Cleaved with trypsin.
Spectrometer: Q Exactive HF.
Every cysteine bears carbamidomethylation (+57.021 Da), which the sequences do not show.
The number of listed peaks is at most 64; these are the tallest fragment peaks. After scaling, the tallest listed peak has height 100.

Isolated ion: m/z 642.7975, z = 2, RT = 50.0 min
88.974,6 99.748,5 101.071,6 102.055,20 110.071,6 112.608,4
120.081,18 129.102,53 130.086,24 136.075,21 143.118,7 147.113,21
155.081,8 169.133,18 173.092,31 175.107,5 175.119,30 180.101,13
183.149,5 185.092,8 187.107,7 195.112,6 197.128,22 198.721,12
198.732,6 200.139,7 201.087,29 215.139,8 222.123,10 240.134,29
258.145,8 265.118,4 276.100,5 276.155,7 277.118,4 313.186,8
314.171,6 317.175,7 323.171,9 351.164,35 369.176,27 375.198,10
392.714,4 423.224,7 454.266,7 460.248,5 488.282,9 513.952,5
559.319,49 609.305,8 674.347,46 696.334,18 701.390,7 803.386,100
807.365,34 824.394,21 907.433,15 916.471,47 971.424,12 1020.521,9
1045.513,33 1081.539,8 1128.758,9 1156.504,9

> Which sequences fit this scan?
AELM[Oxidation]QSWFEK 99%

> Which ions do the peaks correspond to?
129.10 -> y1-H2O | 807.37 -> y6-NH3 | 173.09 -> a2 | 201.09 -> b2 | 130.09 -> y1-NH3 | 824.39 -> y6 | 147.11 -> y1 | 102.06 -> immonium E | 120.08 -> immonium F | 696.33 -> y5 | 907.43 -> y7-CH4SO | 971.42 -> y7 | 258.15 -> y2-H2O | 609.31 -> y4 | 423.22 -> y3 | 276.16 -> y2 | 314.17 -> b3 | 101.07 -> immonium Q

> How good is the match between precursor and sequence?
Referenced to the computed m/z of 642.8001, the error is -4.0 ppm.

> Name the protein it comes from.
Purine nucleoside phosphorylase (A0A5K4F407), residues 270 to 279; the same sequence is also encoded elsewhere (other genes: 2).